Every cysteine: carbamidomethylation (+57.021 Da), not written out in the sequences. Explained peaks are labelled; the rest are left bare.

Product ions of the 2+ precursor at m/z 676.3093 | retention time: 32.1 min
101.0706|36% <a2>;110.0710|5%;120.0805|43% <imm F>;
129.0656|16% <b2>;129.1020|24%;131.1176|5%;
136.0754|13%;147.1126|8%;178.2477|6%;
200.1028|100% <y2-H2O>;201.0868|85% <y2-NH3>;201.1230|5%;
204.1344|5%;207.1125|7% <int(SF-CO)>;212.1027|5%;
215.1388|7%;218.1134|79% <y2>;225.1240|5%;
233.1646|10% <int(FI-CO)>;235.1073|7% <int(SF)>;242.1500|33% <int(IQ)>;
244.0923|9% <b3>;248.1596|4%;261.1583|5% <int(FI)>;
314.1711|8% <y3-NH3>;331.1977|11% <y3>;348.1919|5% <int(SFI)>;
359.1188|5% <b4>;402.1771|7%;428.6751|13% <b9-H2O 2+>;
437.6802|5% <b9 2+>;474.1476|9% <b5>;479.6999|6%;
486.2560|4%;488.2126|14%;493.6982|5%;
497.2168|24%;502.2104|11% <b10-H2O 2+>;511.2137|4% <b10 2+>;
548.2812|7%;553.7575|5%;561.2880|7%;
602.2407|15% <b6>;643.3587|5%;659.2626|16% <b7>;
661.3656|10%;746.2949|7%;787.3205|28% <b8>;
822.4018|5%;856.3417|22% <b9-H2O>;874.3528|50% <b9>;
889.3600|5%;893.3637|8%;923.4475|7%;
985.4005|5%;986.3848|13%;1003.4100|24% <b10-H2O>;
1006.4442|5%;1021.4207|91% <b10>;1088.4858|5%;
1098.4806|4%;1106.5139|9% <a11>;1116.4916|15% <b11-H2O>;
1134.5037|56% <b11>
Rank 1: GADDDKGQSFIQA - firm
Elemental formula: C56H86N16O23
Bond coverage: 10 of 12
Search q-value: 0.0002
Measured neutral mass: 1350.604 Da
Termini: one end was not made by the enzyme
Residues whose order the peaks leave open: G1-A2, Q12-A13

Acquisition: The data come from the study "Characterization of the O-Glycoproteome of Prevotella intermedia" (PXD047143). Sample organism: Prevotella intermedia ATCC 25611 = DSM 20706. Sample details: strain: ATCC 25611. Enzymatic digestion was performed using trypsin. Acquisition was done on Orbitrap Fusion Lumos.